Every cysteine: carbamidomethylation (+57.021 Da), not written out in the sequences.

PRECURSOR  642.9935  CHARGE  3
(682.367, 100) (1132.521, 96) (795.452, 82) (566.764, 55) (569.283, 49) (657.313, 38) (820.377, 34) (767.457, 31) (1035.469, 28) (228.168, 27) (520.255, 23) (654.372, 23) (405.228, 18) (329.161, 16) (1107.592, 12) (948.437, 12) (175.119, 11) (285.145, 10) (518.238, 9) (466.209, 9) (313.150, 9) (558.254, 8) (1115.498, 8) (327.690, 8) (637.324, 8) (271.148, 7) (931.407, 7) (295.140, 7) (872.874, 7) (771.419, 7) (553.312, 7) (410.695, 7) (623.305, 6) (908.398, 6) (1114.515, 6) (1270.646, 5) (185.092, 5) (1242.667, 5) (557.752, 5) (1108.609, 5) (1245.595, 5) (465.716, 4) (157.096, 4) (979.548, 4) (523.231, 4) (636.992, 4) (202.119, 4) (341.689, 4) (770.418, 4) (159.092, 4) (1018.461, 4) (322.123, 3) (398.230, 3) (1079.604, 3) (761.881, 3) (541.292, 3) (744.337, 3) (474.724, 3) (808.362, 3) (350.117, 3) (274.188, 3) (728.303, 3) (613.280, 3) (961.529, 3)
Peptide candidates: {"REPWLLPSQYHDMVR": 0.99}
Modifications: none | Formula: C87H131N25O23S | Intensity explained: 86% | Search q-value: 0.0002 | Source protein: Neutral alpha-glucosidase AB (GANAB, F7C4H8) | Residues: 706-720 | Measured neutral mass: 1925.959 Da
Assigned peaks: 175.119 = y1 +R; 274.188 = y2 +V; 405.228 = y3 +M; 520.255 = y4 +D; 657.313 = y5 +H; 329.161 = y5^2+; 820.377 = y6 +Y; 410.695 = y6^2+; 948.437 = y7 +Q; 474.724 = y7^2+; 1035.469 = y8 +S; 518.238 = y8^2+; 1132.521 = y9 +P; 566.764 = y9^2+; 1245.595 = y10 +L; 623.305 = y10^2+; 569.283 = b4; 285.145 = b4^2+; 682.367 = b5 +L; 341.689 = b5^2+; 795.452 = b6 +L; 398.230 = b6^2+; 1107.592 = b9 +PSQ; 761.881 = b12^2+ +YHD; 931.407 = y7-NH3; 465.716 = y7-H2O^2+; 466.209 = y7-NH3^2+; 1114.515 = y9-H2O; 1115.498 = y9-NH3; 558.254 = y9-NH3^2+; 961.529 = b8-H2O; 541.292 = a4; 654.372 = a5; 767.457 = a6; 1079.604 = a9; 636.992 = prec-H2O^3+; 637.324 = prec-NH3^3+; 157.096 = int. PS-CO; 185.092 = int. PS; 295.140 = int. PSQ-H2O; 313.150 = int. PSQ; 728.303 = int. PSQYHD; 159.092 = imm(W)

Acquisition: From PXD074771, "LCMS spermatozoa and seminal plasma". Sample origin: Equus caballus. Conditions of this sample: material: seminal plasma. Digestion: trypsin. For these measurements the instrument was Q Exactive HF and fragmentation was done by HCD.